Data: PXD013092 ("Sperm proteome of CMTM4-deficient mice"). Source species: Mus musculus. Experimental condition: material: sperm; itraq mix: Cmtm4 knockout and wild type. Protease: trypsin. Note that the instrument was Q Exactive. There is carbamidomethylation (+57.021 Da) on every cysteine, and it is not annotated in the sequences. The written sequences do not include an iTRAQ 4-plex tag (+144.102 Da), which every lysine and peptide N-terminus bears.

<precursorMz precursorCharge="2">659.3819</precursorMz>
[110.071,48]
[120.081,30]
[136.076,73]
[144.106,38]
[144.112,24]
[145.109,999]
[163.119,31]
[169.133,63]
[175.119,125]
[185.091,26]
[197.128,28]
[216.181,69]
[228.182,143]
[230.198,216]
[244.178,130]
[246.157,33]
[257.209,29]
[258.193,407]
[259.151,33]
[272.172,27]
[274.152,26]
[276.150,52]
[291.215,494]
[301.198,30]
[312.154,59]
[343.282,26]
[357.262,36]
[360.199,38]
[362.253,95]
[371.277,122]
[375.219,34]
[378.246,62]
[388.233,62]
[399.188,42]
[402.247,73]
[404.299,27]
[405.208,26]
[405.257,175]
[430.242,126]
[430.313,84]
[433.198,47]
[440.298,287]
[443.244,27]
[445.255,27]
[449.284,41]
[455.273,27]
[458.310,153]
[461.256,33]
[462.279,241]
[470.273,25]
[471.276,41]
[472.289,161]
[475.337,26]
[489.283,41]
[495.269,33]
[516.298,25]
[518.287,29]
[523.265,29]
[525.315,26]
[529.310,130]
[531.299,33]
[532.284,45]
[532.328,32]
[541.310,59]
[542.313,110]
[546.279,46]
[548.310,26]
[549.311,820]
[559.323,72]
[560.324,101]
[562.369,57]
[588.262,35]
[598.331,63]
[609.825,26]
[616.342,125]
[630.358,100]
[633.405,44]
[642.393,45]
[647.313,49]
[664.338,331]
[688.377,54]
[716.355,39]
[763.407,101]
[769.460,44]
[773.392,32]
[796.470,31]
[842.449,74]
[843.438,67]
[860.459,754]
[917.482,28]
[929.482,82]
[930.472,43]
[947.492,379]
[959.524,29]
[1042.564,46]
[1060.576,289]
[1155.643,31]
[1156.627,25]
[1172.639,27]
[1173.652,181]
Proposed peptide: ILSPVDSGNK
Conf.: 0.99
Not ruled out: none
Chemical formula: C52[13C]6H100N14[15N]2O18
Error: -3.9 ppm
Bond coverage: 9 of 9
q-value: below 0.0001
Source protein: Spectrin beta chain, erythrocytic (Sptb, P15508)
Protein positions: 1216-1225
Species: Mus musculus
Precursor neutral mass: 1316.749 Da
Order not fixed by the main ion series: none
Annotated peaks:
tag ion: 145.109
internal PV-28: 169.133
internal SP: 185.091
internal PV: 197.128
a(1): 230.198
b(1): 258.193
y(1): 291.215
internal PVD: 312.154
a(2): 343.282
b(2): 371.277
y(2)-17: 388.233
internal SPVD: 399.188
y(2): 405.257
a(3): 430.313
b(3)-18: 440.298
y(3)-17: 445.255
b(3): 458.310
y(3): 462.279
y(4)-18: 531.299
y(4)-17: 532.284
y(4): 549.311
y(5)-17: 647.313
y(5): 664.338
y(6): 763.407
b(6): 769.460
y(7)-18: 842.449
y(7)-17: 843.438
y(7): 860.459
y(8)-18: 929.482
y(8)-17: 930.472
y(8): 947.492
y(9)-18: 1042.564
y(9): 1060.576